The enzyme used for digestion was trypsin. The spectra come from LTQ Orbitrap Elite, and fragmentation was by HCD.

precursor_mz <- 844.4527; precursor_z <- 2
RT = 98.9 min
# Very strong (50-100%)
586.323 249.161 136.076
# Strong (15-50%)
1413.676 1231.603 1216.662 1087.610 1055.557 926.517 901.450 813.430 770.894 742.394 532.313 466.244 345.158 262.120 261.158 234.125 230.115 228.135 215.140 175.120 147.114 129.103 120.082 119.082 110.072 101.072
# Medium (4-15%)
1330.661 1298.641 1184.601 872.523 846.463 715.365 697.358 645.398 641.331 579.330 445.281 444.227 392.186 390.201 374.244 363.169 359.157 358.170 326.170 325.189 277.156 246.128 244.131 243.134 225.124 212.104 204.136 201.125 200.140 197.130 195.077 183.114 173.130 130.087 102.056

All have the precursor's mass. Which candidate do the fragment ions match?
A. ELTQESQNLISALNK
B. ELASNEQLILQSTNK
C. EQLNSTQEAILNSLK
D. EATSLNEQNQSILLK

ELTQESQNLISALNK, candidate A. Matched fragment ions of the b and y series: 10 for A, 3 for B, 1 for C and 1 for D.

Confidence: 99%
Fragment assignments: [(101.072, "imm Q"), (102.056, "a1"), (129.103, "y1-H2O"), (130.087, "y1-NH3"), (147.114, "y1"), (215.140, "a2"), (225.124, "b2-H2O"), (243.134, "b2"), (244.131, "y2-NH3"), (261.158, "y2"), (326.170, "b3-H2O"), (359.157, "int. TQE"), (374.244, "y3"), (445.281, "y4"), (532.313, "y5"), (645.398, "y6"), (872.523, "y8"), (1087.610, "y10"), (1216.662, "y11")]
Probably mixed in: YIDNEELAYIYQR [z=2] - y1 175.120, b2 277.156, b3 392.186, y3 466.244, y4 579.330, y5 742.394, y6 813.430, y7 926.517, y8 1055.557, y9 1184.601, y10 1298.641, y11 1413.676